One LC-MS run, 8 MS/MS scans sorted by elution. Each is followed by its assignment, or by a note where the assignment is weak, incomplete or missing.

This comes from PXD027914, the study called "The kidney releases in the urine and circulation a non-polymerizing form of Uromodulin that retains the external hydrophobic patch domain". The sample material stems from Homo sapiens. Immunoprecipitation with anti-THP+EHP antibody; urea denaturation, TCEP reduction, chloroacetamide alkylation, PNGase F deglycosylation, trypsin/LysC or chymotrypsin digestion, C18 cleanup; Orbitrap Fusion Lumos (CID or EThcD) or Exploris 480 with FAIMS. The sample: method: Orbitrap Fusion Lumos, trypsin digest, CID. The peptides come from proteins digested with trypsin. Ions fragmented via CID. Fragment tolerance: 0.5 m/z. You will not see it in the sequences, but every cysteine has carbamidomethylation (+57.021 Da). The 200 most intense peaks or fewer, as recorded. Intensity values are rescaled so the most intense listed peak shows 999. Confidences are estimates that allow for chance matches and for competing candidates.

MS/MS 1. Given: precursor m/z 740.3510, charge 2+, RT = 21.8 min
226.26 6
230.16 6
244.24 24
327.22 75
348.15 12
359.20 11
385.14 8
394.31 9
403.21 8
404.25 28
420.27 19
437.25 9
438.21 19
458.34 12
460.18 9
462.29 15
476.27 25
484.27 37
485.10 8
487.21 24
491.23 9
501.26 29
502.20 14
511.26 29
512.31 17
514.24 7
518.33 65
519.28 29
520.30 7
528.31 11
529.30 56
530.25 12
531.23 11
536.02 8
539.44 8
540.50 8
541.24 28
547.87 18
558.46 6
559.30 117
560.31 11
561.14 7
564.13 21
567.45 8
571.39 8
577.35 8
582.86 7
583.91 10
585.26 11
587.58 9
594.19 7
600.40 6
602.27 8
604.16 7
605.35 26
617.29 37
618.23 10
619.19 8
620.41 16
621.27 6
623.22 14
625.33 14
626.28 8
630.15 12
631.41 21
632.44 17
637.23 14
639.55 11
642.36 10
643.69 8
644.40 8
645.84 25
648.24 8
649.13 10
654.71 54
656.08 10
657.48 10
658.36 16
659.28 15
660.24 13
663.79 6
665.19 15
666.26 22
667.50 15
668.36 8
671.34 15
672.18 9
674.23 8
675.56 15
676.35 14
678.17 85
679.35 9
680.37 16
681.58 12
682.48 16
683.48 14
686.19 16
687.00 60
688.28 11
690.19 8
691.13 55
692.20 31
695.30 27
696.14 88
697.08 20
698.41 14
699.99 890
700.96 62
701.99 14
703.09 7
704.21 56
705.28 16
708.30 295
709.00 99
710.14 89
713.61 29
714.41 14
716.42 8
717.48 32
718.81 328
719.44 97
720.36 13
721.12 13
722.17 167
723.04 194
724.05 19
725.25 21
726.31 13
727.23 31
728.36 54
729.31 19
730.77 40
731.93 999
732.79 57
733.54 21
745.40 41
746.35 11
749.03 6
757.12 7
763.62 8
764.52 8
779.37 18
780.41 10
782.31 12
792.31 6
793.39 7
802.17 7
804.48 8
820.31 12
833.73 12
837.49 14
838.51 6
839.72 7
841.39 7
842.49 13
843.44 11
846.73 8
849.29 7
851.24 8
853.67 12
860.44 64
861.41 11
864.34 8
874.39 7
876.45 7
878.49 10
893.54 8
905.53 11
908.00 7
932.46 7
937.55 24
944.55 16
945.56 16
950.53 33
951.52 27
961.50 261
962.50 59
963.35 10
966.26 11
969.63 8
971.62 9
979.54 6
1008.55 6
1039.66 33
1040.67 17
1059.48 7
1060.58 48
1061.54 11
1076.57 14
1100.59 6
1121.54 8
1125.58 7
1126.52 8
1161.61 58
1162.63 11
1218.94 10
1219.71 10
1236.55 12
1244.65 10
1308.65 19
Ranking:
1. [+43.0058]-KM[+15.9949]TVTDQVNCPK	very likely, 90%
Peak assignments: y2 (244.24), y3 (404.25), y4 (518.33), b4 (519.28), b4 iso1 (520.30), y5 (617.29), y5 iso1 (618.23), b6-H2O (717.48), y6-NH3 (728.36), y6-NH3 iso1 (729.31), y6 (745.40), y6 iso1 (746.35), y7 (860.44), y7 iso1 (861.41), y8 (961.50), b8 (962.50), b8 iso1 (963.35), y9 (1060.58), y9 iso1 (1061.54), y10 (1161.61), y10 iso1 (1162.63)

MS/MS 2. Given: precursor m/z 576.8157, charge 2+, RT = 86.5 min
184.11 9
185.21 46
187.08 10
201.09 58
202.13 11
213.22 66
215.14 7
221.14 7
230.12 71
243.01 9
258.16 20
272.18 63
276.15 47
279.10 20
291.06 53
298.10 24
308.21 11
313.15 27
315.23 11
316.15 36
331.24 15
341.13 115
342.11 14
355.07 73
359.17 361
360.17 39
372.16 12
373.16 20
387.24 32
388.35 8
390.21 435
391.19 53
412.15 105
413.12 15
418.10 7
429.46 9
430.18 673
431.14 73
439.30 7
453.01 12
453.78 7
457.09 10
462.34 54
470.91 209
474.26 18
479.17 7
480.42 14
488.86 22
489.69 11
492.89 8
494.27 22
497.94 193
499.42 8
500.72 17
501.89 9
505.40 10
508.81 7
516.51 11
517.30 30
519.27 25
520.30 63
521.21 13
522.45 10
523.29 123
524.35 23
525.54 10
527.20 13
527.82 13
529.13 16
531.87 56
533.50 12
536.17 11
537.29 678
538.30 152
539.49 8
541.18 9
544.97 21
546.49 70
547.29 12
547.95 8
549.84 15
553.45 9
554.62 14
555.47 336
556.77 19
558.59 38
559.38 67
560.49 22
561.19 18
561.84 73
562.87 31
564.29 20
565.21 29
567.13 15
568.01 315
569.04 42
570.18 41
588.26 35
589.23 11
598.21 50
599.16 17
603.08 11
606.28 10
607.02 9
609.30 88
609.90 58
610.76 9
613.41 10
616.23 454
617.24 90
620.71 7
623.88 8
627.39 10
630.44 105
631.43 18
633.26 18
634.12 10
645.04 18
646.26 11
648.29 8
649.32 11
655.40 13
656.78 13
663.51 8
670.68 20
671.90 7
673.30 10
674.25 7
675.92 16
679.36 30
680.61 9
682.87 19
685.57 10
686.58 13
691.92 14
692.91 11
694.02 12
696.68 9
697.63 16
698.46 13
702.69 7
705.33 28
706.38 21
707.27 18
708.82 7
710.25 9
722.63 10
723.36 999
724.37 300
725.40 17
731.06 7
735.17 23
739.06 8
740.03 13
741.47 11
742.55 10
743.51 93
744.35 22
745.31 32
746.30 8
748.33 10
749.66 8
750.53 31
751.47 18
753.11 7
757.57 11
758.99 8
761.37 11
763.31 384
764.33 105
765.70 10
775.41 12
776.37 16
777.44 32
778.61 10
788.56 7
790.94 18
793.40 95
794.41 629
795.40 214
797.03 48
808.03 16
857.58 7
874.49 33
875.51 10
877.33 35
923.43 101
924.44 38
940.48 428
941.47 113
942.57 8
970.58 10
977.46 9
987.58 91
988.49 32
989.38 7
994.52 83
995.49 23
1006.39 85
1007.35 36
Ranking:
1. LVFNRPFLM[+15.9949]	very likely, 85%
Peak assignments: a2 (185.21), b2 (213.22), y7++ (470.91), y4 (523.29), y4 iso1 (524.35), p-H2O++ (568.01), b5 (630.44), b5 iso1 (631.43), y5 (679.36), y6 (793.40), b7 (874.49), b7 iso1 (875.51), y7-NH3 (923.43), y7-NH3 iso1 (924.44), y7 (940.48), y7 iso1 (941.47), b8 (987.58), b8 iso1 (988.49)

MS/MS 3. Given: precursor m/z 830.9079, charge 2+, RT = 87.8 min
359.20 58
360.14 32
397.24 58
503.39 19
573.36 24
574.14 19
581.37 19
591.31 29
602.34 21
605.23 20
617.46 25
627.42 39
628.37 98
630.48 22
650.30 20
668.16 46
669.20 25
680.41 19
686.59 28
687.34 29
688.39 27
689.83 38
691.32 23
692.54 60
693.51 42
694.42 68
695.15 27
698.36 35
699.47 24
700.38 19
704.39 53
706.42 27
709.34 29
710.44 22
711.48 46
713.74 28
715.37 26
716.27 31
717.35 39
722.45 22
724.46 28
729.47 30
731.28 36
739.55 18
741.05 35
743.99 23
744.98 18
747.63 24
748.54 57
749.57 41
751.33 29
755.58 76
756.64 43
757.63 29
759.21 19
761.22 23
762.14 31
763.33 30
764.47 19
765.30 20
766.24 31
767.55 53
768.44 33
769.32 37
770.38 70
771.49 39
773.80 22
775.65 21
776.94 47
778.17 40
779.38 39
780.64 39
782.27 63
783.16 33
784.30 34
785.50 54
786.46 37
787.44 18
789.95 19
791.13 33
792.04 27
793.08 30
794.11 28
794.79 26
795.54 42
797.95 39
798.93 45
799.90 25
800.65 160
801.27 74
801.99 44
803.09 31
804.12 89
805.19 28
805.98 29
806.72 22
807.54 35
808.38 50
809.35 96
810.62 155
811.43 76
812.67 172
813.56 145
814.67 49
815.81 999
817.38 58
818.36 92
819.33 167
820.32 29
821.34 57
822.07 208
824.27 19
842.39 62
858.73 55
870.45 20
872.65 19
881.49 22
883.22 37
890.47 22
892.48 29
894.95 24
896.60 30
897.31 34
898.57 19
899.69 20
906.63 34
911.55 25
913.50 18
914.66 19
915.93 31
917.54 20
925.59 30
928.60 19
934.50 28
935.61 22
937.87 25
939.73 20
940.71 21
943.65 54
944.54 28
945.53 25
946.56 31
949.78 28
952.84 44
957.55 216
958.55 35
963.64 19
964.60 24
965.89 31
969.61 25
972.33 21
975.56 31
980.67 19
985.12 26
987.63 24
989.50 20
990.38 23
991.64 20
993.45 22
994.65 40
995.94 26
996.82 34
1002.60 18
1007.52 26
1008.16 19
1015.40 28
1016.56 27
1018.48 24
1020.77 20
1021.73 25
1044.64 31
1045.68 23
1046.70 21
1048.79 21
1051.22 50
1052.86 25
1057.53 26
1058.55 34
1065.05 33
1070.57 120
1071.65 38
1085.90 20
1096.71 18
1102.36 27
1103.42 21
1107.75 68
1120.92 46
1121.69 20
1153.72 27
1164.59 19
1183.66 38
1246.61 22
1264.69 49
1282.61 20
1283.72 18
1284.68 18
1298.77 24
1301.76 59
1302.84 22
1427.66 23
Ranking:
1. FTNDLLN[+0.9840]SSSAIYSK	near certain, 99%
Peak assignments: y3 (397.24), b5 (591.31), b6-NH3 (687.34), b6 (704.39), b7 (819.33), b7 iso1 (820.32), p-H2O++ (822.07), y9 (957.55), y9 iso1 (958.55), b9 (993.45), y10 (1070.57), y10 iso1 (1071.65), y11 (1183.66), b12 (1264.69), b13 (1427.66)

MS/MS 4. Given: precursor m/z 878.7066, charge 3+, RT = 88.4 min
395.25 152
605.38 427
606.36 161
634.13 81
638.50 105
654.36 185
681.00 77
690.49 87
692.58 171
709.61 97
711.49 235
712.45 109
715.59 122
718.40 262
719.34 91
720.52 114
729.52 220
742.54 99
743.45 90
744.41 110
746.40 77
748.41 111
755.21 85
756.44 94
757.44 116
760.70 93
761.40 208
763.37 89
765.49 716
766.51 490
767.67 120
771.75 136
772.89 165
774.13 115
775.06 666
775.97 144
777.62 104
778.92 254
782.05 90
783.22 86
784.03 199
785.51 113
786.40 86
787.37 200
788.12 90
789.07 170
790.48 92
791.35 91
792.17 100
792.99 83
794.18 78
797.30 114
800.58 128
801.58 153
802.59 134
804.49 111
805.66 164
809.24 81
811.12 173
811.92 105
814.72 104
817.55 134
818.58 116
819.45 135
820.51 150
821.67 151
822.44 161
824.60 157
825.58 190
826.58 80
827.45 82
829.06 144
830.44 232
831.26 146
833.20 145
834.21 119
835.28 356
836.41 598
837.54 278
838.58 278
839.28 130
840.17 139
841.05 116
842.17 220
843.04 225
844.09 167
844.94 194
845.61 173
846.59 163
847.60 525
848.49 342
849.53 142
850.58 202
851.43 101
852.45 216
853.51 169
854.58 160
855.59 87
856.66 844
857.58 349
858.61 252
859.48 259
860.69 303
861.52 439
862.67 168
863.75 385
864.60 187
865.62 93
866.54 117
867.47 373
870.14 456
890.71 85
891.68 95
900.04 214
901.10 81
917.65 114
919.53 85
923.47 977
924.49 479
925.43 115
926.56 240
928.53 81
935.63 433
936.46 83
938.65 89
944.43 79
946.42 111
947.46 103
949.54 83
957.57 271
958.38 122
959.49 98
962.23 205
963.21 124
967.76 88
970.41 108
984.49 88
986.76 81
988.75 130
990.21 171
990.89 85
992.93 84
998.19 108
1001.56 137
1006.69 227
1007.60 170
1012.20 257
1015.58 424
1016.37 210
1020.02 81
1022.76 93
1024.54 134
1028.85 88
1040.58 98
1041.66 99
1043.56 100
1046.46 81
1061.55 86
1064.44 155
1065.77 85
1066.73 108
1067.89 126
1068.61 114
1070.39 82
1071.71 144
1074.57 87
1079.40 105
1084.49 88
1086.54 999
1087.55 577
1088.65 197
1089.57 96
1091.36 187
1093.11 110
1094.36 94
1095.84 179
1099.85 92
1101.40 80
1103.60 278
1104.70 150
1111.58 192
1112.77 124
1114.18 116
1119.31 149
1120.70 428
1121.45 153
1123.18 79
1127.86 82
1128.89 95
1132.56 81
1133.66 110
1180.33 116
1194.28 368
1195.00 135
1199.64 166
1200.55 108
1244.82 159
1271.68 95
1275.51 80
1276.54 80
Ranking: no peptide assigned

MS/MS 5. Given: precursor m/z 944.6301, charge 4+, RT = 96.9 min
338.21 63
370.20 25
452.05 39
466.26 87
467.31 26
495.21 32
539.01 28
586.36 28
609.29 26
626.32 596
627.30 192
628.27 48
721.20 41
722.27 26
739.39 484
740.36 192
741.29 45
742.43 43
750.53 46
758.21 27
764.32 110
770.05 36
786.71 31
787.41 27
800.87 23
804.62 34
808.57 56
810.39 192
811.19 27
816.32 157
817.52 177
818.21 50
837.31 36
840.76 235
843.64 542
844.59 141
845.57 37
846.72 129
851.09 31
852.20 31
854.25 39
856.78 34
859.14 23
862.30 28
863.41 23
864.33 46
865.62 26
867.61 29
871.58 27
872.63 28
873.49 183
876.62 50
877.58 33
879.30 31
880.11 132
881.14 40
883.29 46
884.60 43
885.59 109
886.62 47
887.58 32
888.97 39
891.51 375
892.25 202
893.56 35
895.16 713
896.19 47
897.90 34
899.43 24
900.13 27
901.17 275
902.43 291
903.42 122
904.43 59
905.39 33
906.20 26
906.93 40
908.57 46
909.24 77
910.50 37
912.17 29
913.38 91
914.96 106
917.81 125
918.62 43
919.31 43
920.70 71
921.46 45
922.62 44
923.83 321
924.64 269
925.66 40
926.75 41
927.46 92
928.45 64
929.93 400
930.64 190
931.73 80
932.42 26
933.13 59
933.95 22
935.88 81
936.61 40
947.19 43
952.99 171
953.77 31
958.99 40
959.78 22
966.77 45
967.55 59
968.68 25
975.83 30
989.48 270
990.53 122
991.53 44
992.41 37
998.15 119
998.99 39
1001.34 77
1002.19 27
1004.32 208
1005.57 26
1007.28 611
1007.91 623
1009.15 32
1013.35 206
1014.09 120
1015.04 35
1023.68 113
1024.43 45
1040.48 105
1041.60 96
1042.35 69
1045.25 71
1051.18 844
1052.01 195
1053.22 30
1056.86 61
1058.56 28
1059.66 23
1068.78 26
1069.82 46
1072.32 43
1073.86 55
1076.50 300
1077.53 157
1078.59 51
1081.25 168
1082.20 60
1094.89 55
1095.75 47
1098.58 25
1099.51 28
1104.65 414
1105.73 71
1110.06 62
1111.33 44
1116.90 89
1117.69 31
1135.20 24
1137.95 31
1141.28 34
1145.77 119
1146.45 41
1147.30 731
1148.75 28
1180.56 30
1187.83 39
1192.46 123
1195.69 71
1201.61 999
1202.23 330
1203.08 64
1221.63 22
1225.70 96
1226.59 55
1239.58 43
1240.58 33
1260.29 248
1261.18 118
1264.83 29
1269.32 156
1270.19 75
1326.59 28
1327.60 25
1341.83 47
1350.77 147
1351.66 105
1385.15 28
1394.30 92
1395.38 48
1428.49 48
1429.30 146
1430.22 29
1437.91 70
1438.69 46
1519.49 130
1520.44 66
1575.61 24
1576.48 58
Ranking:
1. CHQ[-17.0265]GYELHRDGFSCSDIDECSYSSYLCQYR	toss-up, 40%
Peak assignments: y2 (338.21), y3 (466.26), y3 iso1 (467.31), y4 (626.32), y4 iso1 (627.30), y5 (739.39), y5 iso1 (740.36), b19+++ (764.32), b20+++ (817.52), y6 (902.43), y6 iso1 (903.42), y22+++ or b23-H2O+++ (923.83), b23+++ (929.93), y7 (989.48), y7 iso1 (990.53), b25+++ (1013.35), y16++ or b17++ (1023.68), b26+++ (1051.18), y8 (1076.50), y8 iso1 (1077.53), b18++ (1081.25), b19++ (1145.77), y18++ (1147.30), b20++ (1225.70), y9 (1239.58), y9 iso1 (1240.58), b21++ (1269.32), y10 (1326.59), y10 iso1 (1327.60), b22++ (1350.77), b23++ (1394.30), b25++ (1519.49)

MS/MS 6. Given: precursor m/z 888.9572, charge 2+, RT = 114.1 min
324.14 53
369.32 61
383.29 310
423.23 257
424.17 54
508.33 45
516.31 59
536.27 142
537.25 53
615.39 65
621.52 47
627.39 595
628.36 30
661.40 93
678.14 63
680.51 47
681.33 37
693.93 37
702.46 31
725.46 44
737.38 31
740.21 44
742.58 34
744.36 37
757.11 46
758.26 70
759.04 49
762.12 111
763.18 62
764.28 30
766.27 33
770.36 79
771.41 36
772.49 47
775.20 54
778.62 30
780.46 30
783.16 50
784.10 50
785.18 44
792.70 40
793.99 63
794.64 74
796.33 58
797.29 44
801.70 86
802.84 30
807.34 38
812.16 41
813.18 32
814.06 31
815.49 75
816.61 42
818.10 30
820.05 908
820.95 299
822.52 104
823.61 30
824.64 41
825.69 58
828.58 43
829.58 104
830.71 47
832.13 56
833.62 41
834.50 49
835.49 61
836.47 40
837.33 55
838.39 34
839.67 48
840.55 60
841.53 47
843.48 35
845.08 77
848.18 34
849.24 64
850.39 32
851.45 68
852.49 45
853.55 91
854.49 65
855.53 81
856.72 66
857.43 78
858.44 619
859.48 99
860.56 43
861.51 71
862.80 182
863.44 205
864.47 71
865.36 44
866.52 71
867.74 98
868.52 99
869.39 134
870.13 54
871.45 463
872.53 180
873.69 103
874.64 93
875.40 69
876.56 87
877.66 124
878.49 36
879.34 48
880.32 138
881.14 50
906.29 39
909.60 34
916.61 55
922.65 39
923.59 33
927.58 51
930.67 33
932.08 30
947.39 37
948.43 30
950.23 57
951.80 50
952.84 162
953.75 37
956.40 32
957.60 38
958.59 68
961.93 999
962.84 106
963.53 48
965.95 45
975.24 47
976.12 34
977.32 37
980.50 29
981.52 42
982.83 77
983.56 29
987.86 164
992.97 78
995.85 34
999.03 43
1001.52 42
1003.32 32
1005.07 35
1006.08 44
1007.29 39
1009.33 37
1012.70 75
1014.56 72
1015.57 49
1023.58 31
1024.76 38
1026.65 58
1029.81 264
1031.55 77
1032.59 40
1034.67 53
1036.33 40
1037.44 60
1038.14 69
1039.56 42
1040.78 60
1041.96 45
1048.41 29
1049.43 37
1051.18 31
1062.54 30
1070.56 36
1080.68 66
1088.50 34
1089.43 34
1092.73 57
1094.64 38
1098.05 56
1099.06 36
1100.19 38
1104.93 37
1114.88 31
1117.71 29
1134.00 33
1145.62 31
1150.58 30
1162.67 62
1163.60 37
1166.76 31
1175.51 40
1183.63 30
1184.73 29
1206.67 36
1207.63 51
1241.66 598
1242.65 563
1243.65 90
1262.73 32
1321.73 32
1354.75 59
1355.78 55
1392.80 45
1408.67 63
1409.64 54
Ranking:
1. CYVIPLN[+0.9840]TSIVM[+15.9949]PPR	likely, 65%
Peak assignments: b2 (324.14), y3 (369.32), b3 (423.23), b3 iso1 (424.17), b4 (536.27), b4 iso1 (537.25), y7 (815.49), y7 iso1 (816.61), b7 (861.51), p-H2O++ (880.32), b9 (1049.43), b10 (1162.67), b10 iso1 (1163.60), y11 (1241.66), y11 iso1 (1242.65), y12 (1354.75), y12 iso1 (1355.78), b12 (1408.67), b12 iso1 (1409.64)

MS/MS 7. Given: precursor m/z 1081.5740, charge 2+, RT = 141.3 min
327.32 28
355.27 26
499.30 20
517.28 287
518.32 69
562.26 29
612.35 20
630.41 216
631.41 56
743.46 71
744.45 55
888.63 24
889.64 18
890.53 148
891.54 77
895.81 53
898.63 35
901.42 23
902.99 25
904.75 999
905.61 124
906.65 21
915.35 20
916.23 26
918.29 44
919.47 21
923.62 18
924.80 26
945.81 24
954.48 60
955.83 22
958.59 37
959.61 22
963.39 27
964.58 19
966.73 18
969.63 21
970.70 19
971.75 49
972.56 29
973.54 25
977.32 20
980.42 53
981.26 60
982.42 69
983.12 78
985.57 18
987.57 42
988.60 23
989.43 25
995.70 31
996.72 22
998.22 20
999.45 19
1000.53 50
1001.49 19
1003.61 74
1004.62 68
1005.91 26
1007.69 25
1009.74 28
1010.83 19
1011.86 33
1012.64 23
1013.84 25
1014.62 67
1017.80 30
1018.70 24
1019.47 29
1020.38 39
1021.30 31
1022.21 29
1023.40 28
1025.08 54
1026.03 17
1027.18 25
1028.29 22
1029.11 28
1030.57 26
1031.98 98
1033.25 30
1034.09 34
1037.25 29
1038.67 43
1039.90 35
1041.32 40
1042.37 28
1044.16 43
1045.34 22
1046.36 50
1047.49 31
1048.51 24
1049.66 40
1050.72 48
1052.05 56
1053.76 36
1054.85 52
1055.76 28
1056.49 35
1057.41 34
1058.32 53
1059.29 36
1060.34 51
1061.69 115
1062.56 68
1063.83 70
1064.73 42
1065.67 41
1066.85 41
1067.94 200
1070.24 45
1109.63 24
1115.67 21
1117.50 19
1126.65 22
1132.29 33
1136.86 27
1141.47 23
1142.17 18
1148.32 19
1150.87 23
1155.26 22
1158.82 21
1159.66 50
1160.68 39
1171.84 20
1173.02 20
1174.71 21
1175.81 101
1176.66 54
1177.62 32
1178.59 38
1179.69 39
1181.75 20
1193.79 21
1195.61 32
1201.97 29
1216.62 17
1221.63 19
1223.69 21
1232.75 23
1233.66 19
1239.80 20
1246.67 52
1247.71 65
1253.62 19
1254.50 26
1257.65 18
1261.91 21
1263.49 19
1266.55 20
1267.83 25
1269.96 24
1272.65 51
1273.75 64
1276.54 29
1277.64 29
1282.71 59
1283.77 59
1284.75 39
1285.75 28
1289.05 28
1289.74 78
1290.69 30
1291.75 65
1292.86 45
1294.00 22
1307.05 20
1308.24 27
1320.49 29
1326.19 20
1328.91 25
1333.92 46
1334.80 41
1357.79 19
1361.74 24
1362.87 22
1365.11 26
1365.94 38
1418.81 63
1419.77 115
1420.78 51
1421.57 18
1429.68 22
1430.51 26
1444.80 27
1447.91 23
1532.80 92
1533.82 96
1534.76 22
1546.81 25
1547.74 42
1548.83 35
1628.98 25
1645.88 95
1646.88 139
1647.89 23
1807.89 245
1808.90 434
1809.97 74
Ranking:
1. VVGVPYQ[+0.9840]GN[+0.9840]ATALFILPSEGK	near certain, 99%
Peak assignments: b4 (355.27), y5 (517.28), y5 iso1 (518.32), y6-H2O (612.35), y6 (630.41), y6 iso1 (631.41), y7 (743.46), y8 (890.53), y8 iso1 (891.54), y17++ (904.75), b10 (987.57), b10 iso1 (988.60), y9 (1003.61), y20++ (1031.98), b12 (1159.66), b12 iso1 (1160.68), y11 (1175.81), y11 iso1 (1176.66), b13 (1272.65), y13 (1361.74), y13 iso1 (1362.87), y14 (1418.81), b14 (1419.77), b14 iso1 (1420.78), b15 (1532.80), b15 iso1 (1533.82), b16 (1645.88), y17 (1807.89)

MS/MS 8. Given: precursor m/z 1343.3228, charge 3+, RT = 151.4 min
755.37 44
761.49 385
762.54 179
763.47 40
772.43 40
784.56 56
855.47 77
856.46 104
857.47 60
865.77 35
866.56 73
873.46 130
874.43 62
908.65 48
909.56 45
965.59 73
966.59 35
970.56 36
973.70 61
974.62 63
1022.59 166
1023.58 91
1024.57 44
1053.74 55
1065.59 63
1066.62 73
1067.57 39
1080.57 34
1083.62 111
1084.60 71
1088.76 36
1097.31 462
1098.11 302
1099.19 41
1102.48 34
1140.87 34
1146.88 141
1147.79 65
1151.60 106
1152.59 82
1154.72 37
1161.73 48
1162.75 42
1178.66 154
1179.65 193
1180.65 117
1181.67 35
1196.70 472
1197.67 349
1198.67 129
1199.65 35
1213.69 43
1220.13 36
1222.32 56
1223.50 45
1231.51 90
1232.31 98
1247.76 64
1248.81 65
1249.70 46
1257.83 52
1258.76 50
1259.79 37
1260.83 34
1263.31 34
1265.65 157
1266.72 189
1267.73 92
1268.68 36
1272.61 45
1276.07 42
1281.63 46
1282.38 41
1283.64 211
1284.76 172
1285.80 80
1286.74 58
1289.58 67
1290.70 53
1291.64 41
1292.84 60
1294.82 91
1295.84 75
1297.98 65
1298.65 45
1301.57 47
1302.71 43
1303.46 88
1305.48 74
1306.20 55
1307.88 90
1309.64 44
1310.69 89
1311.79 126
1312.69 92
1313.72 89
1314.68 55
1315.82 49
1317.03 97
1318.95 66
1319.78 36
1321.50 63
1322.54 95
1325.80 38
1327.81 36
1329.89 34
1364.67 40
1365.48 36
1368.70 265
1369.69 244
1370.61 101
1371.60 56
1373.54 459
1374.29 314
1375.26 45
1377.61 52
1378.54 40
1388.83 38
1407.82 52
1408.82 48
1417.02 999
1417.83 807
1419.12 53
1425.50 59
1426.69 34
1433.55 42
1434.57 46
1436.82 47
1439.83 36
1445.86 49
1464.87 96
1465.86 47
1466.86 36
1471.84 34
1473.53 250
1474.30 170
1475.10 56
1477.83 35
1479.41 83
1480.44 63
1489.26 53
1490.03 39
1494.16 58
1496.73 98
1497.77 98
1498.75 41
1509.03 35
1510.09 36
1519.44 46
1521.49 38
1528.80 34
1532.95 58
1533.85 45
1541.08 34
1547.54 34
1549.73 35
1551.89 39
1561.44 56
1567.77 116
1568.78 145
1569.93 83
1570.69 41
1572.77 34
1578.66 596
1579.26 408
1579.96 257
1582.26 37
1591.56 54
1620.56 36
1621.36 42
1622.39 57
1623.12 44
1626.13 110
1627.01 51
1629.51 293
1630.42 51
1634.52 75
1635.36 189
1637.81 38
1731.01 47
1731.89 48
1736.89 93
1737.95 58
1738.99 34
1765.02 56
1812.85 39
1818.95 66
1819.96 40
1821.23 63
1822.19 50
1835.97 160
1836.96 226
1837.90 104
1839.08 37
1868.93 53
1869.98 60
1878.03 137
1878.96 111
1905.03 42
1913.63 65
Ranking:
1. ILTNN[+0.9840]SQTPILSPQEVVSCSQYAQGCEGGFPYLIAGK	toss-up, 40%
2. ILTN[+0.9840]NSQTPILSPQEVVSCSQYAQGCEGGFPYLIAGK	long shot, 35%
3. ILTNNSQ[+0.9840]TPILSPQEVVSCSQYAQGCEGGFPYLIAGK	long shot, 10%
Peak assignments, assuming the first: y7 (761.49), y7 iso1 (762.54), b7 (772.43), b8-NH3 (856.46), b8-NH3 iso1 (857.47), b8 (873.46), b8 iso1 (874.43), y9 (965.59), y9 iso1 (966.59), b9 (970.56), y10 (1022.59), y10 iso1 (1023.58), b10 (1083.62), b10 iso1 (1084.60), y20++ (1097.31), y21++ (1146.88), y11 (1151.60), y11 iso1 (1152.59), b11-H2O (1178.66), b11-NH3 (1179.65), b11-NH3 iso1 (1180.65), b11 (1196.70), b11 iso1 (1197.67), b12-H2O (1265.65), b12-NH3 or b23++ (1266.72), b12 (1283.64), b12 iso1 (1284.76), y12 (1311.79), y12 iso1 (1312.69), y13 (1368.70), y13 iso1 (1369.69), y25++ (1373.54), y26++ (1417.02), y27++ (1473.53), y14 (1496.73), y14 iso1 (1497.77), y15 (1567.77), y29++ (1578.66), b15 (1637.81), b16 (1736.89), b16 iso1 (1737.95), b17 (1835.97)